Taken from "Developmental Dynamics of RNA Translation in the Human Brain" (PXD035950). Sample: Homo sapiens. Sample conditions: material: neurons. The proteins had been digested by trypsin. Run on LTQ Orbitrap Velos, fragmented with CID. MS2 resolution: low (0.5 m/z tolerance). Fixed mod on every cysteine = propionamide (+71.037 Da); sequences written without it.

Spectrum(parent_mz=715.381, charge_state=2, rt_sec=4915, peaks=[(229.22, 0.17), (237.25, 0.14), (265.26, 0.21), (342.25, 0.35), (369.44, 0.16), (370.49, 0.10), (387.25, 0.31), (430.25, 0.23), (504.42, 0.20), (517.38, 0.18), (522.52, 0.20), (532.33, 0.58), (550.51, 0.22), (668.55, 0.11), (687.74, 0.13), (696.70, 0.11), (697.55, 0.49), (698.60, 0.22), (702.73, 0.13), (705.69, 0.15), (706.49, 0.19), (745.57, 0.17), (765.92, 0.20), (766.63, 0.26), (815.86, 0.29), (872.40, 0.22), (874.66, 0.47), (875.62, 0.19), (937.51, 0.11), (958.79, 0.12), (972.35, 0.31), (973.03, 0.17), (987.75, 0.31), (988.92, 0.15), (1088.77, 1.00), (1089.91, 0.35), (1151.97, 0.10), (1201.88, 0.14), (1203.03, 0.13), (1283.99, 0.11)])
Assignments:
y9: 1088.77
y7: 874.66
y9 isotope: 1089.91
b3: 342.25
y8: 987.75
y7 isotope: 875.62
parent-H2O++: 706.49
y4: 517.38
b2: 229.22
y6: 745.57
y8 isotope: 988.92
y10: 1201.88
y10 isotope: 1203.03
b11: 1283.99
b6-NH3: 668.55
ID: NNITLEDLEQLK - 99%
Modified residues: none
Calculated mass: 1428.7460 Da
Explained intensity: 43%
Bond coverage: 7 of 11
Protein match: Astrocytic phosphoprotein PEA-15 (PEA15, Q15121)
Protein positions: 13-24
Termini: one end was not made by the enzyme
Order taken from the database: D7-L8, E9-L11